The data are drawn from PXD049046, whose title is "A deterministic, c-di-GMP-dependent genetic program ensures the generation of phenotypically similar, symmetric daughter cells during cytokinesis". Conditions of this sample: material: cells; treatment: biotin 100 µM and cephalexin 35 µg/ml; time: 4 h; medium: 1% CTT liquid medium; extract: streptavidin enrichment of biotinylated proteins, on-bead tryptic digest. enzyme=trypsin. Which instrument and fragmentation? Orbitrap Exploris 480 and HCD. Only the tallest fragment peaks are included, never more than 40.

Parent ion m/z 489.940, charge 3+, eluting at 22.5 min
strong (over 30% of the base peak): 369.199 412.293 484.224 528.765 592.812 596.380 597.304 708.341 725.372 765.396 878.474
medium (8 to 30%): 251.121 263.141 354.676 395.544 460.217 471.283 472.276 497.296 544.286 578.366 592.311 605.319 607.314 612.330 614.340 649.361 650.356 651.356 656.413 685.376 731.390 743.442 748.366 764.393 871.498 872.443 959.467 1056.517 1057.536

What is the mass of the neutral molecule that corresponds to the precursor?
Using (m/z − 1.00728) × 3, the mass is 1466.798 Da.

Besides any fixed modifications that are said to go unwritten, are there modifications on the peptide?
No, nothing to report.

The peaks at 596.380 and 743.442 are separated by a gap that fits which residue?
Observed difference: 147.062. Matching residue: phenylalanine (F). Residue mass: 147.068.

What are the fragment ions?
[(597.304, "y5"), (369.199, "y3"), (484.224, "y4"), (528.765, "y9 2+"), (725.372, "y6"), (412.293, "b4"), (596.380, "b6"), (708.341, "y6-NH3"), (354.676, "y6-NH3 2+"), (743.442, "b7"), (1056.517, "y9"), (578.366, "b6-H2O"), (871.498, "b8"), (872.443, "y7"), (959.467, "y8"), (460.217, "PSFQ internal")]

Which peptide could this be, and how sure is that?
KVALPSFQLDGHR (prob. 99%)